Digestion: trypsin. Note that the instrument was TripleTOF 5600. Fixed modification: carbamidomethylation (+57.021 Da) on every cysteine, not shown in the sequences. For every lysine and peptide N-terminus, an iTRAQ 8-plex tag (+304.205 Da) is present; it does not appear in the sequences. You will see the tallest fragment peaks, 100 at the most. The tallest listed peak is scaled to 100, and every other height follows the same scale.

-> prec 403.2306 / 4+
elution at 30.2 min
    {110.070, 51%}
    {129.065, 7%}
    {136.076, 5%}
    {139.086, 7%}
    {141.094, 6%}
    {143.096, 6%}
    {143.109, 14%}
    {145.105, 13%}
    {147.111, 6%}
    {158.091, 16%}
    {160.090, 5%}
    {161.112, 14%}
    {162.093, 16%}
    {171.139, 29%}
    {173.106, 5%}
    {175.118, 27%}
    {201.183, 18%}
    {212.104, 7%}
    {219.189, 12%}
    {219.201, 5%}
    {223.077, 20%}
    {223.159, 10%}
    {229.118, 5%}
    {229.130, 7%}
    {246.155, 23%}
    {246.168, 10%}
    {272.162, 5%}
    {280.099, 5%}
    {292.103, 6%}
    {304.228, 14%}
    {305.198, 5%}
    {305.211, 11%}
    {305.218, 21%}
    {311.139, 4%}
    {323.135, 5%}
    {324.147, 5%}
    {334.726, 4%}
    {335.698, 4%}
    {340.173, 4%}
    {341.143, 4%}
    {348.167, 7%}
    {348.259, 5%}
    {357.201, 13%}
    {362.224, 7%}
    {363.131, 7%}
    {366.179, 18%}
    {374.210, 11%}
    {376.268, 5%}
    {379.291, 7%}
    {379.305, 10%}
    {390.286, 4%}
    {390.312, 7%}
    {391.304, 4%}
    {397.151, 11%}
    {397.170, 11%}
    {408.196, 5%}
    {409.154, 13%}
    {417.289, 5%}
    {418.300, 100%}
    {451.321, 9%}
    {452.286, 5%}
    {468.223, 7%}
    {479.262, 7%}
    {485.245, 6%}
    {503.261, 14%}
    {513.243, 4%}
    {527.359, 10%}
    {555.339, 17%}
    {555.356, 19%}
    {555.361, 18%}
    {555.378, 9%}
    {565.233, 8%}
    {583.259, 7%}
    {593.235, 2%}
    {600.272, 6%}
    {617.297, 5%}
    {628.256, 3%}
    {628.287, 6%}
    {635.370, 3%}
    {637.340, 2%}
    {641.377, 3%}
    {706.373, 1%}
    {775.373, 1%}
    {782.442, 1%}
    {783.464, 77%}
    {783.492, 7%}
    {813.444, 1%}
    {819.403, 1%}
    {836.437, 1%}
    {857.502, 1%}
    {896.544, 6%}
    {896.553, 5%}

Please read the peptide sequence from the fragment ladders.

Taking the precursor at m/z 403.2306 with its charge of 4+, we get a neutral mass of 1608.893 Da.

y series, C-terminal residue first, counted from water plus a proton (19.018):
y1 175.118: +156.100 = R
y2 246.155: +71.037 = A
y3 374.210: +128.055 = Q
y4 503.261: +129.051 = E
y5 617.297: +114.036 = N
Final y -> MH+: 992.60 = a stretch of undetermined residues

For the b series, read from the N-terminus and start from a proton (1.007):
b1 418.300: +417.293 = L/I with the terminal +304.21
b2 555.356: +137.056 = H
b4 783.464: +228.108 = a gap (could be D + L/I, or E + V, or M + P, in either order)
b5 896.553: +113.089 = L/I

From b 896.553, y 617.297 and the neutral mass: 97.06 = P

Result: LH{228.108}LPNEQAR, incomplete where a mass is shown. Each L may be isoleucine.

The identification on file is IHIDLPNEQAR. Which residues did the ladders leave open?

The gap of 228.108 is ID, calculated 228.111.
Its calculated mass is 1608.889 Da, and the precursor gives 1608.893.

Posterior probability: 99%
Fragment assignments: 110.07 [immonium H]; 158.09 [y(1)-NH3]; 175.12 [y(1)]; 229.13 [y(2)-NH3]; 246.16 [y(2)]; 305.21 [tag ion]; 323.14 [internal PNE-H2O]; 334.73 [b(3)^2]; 341.14 [internal PNE]; 366.18 [internal HID]; 374.21 [y(3)]; 418.30 [b(1)]; 479.26 [internal HIDL]; 485.25 [y(4)-H2O]; 503.26 [y(4)]; 527.36 [a(2)]; 555.36 [b(2)]; 600.27 [y(5)-NH3]; 617.30 [y(5)]; 783.46 [b(4)]; 896.55 [b(5)]